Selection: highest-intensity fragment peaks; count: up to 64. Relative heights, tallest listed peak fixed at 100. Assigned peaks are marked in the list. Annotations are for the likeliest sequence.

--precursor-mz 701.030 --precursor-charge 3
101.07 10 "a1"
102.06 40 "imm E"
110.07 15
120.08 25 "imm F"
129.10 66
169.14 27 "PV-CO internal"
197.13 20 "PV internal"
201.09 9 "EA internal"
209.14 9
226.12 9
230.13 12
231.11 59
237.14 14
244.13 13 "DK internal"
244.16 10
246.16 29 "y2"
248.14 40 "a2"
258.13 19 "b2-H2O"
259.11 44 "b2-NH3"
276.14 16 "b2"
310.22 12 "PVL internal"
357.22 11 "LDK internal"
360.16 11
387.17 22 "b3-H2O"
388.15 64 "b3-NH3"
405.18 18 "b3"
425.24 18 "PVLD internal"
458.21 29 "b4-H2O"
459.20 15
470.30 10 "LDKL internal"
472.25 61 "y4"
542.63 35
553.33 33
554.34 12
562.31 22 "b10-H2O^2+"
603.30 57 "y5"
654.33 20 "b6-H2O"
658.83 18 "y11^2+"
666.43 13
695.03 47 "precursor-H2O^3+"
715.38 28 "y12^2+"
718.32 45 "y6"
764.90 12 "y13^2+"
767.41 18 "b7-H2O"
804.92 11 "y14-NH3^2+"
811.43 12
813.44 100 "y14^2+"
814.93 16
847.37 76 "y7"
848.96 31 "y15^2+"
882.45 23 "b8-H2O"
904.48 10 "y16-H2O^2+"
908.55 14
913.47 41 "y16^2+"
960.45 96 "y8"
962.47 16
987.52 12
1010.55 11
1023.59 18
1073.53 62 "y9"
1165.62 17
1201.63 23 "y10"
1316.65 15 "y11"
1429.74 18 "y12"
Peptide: QFEAPVLDKLLEDMPEAR (confidence 0.99)
Calculated monoisotopic mass: 2100.0561 Da; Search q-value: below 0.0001; Protein: Helicase (C3Y92_03985, A0A4P6HH53); Protein positions: 565-582; Residues the ladder does not order: Q1-F2, P15-E16, A17-R18

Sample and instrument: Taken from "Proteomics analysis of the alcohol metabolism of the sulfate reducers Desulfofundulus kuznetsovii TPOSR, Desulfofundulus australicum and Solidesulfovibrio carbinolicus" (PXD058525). The sample: material: cells; genotype: wild type; treatment: electron donor: ethanol; dose: 20 mM; medium: sulfate basal medium with cobalt and vitamin B12; time: mid-exponential phase. Protease used: trypsin. Recorded with HCD fragmentation (instrument: Orbitrap Exploris 480).